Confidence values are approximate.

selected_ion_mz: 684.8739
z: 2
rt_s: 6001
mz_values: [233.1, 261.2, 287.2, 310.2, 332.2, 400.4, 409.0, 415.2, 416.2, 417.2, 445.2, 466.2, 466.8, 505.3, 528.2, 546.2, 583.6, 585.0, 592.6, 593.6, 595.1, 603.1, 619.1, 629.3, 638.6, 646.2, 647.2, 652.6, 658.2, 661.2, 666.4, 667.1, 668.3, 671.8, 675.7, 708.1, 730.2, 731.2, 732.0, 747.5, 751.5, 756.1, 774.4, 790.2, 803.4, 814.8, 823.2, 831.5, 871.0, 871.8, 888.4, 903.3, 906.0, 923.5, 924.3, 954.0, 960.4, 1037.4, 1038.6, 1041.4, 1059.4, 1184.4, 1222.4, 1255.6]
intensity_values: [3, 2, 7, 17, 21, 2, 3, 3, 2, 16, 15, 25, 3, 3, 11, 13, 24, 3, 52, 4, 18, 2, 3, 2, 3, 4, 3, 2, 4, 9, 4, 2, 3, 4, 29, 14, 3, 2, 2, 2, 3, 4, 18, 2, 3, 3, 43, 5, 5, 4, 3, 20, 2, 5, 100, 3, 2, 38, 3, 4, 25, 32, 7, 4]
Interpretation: LAFLTDIEGVYK
Match confidence: confident
Lower-ranked matches: none found
Theoretical neutral mass: 1367.7337 Da
Share of listed intensity explained: 83%
Bond coverage: 11 of 11
Fragment ions: y(8) = 924.3, y(10)++ = 592.6, y(7) = 823.2, y(9) = 1037.4, y(10) = 1184.4, precursor-H2O++ = 675.7, y(4) = 466.2, b(10) = 1059.4, y(10)-H2O++ = 583.6, b(3) = 332.2, b(8) = 903.3, y(5) = 595.1, b(7) = 774.4, y(2) = 310.2, a(4) = 417.2, b(4) = 445.2, y(6) = 708.1, b(5) = 546.2, b(5)-H2O = 528.2, b(6) = 661.2, b(11) = 1222.4, y(11) = 1255.6, b(10)-H2O = 1041.4, y(9) M+1 = 1038.6, y(3) = 409.0, b(9) = 960.4

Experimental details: Protein digestion was performed with trypsin. Mass spectrometer: Orbitrap Fusion Lumos. Fragmentation method: CID. Expect fragment mass errors of up to 0.5 m/z.